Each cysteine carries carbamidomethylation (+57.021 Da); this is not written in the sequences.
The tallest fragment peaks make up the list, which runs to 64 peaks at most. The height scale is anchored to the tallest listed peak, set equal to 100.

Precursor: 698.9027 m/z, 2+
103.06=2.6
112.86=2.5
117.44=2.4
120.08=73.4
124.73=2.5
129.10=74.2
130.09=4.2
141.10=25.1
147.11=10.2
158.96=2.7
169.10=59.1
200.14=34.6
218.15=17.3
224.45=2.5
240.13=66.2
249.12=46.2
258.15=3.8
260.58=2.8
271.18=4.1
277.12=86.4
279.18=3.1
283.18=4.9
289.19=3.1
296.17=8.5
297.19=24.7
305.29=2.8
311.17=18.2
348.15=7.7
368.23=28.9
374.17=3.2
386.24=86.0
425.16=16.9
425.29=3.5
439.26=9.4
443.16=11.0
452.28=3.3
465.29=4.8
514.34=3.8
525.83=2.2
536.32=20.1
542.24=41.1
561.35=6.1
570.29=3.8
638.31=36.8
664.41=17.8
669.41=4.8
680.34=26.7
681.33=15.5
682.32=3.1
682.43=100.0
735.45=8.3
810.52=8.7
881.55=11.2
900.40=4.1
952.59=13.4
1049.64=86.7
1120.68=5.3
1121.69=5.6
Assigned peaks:
682.43  y7
1049.64  y11
277.12  b2
386.24  y4
129.10  y1-18
120.08  immonium F
240.13  internal APA
169.10  internal AP
249.12  a2
200.14  y2-18
368.23  y4-18
141.10  internal AP-28
297.19  internal AKP
536.32  internal PAAKPA
311.17  internal APAA
218.15  y2
952.59  y10
881.55  y9
147.11  y1
810.52  y8
348.15  b3
1120.68  y12
130.09  y1-17
271.18  y3-18
514.34  y5
425.29  internal KPAK
289.19  y3
Candidate: FEAPAAKPAKPAAK, 99%
Formula: C65H105N17O17
Calculated monoisotopic mass: 1395.7874 Da
Mass error: +2.4 ppm
Cleavages seen: 11 of 13
Residues the ladder does not order: F1-E2, P8-A9

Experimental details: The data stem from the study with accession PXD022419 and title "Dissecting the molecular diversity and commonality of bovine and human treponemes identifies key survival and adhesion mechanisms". Sample conditions: material: cell pellet. Peptides were generated by digestion with trypsin. Mass spectrometer used: Q Exactive.